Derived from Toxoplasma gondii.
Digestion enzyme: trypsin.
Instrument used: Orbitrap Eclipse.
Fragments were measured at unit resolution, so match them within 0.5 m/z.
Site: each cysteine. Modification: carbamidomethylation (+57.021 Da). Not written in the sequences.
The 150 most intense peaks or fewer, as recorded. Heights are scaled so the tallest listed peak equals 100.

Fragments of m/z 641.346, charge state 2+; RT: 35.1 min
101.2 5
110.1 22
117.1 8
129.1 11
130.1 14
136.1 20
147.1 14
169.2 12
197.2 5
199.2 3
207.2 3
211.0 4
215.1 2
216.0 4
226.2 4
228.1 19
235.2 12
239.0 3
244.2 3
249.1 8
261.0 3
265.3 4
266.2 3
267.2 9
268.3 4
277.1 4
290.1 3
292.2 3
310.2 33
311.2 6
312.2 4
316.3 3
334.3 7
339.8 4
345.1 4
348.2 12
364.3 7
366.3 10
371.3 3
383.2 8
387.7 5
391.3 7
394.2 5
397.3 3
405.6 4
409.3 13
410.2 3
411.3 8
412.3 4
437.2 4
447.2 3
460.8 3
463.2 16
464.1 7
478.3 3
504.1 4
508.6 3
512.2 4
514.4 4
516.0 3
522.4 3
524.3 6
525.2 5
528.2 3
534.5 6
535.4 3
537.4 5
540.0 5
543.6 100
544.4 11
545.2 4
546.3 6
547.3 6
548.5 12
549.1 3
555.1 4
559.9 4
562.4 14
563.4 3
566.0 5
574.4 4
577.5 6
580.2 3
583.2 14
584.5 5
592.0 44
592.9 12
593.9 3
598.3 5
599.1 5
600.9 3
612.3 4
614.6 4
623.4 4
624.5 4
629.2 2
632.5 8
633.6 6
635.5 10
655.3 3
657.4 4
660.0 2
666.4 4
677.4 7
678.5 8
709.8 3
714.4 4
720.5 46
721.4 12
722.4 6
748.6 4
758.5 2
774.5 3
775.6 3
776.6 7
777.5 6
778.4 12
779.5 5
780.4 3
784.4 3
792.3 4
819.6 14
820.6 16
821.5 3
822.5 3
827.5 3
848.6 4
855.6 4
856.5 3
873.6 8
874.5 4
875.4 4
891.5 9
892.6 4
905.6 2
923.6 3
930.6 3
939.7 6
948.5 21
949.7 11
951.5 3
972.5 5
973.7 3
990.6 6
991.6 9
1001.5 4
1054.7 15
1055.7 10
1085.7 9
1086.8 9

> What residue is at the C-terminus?
K (lysine).

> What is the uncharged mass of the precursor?
First m/z − 1.00728, then × 2: 1280.677 Da.

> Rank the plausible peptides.
VPHEVPVDVYK
Confidence in the match: very strong, 99%

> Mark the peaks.
110.1 = imm H; 129.1 = y1-H2O; 130.1 = y1-NH3; 136.1 = imm Y; 147.1 = y1; 169.2 = a2; 197.2 = b2; 292.2 = y2-H2O; 310.2 = y2; 316.3 = b3-H2O; 334.3 = b3; 391.3 = y3-H2O; 409.3 = y3; 410.2 = y3 M+1; 463.2 = b4; 464.1 = b4 M+1; 524.3 = y4; 543.6 = y9(2+); 562.4 = b5; 563.4 = b5 M+1; 592.0 = y10(2+); 623.4 = y5; 720.5 = y6; 721.4 = y6 M+1; 758.5 = b7; 819.6 = y7; 873.6 = b8; 874.5 = b8 M+1; 948.5 = y8; 949.7 = y8 M+1; 972.5 = b9; 1085.7 = y9

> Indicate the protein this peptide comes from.
Alveolin domain containing intermediate filament IMC13 (ALV8, A0A125YG72), residues 280 to 290.

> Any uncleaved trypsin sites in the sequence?
No site was missed.